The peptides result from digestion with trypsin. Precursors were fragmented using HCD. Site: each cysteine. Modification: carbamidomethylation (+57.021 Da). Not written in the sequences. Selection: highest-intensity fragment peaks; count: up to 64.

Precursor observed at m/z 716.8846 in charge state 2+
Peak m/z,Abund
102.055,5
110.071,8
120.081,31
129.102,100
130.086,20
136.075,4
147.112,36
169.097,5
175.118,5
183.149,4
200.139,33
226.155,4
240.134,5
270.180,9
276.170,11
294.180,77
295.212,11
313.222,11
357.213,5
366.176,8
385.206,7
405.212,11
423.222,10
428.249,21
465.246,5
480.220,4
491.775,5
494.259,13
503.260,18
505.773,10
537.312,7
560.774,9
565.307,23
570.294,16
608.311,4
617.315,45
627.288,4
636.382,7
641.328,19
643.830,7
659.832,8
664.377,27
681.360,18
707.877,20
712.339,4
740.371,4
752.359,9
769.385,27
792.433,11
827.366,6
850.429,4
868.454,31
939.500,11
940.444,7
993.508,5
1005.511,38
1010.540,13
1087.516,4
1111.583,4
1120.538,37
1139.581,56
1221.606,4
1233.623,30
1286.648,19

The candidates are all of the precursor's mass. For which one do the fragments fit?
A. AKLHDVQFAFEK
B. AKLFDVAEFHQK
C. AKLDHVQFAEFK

Answer: C

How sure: almost certain, 99%
Peak identities:
ion	m/z
Imm-E	102.06
Imm-H	110.07
Imm-F	120.08
y1-H2O	129.10
y1-NH3	130.09
y1	147.11
b2	200.14
y2-H2O	276.17
y2	294.18
b3-H2O	295.21
b3	313.22
int. KLD	357.21
int. LDH	366.18
y3-H2O	405.21
y3	423.22
b4	428.25
int. LDHV	465.25
int. DHVQ	480.22
y4	494.26
y8++	503.26
b9++	505.77
a5	537.31
y9++	560.77
b5	565.31
b10++	570.29
y10-H2O++	608.31
y10++	617.32
a6	636.38
y5	641.33
b11++	643.83
b6	664.38
y11++	681.36
prec-H2O++	707.88
y6-NH3	752.36
y6	769.39
b7	792.43
y7	868.45
b8	939.50
b9-NH3	993.51
y8	1005.51
b9	1010.54
a10	1111.58
y9	1120.54
b10	1139.58
y10	1233.62
b11	1286.65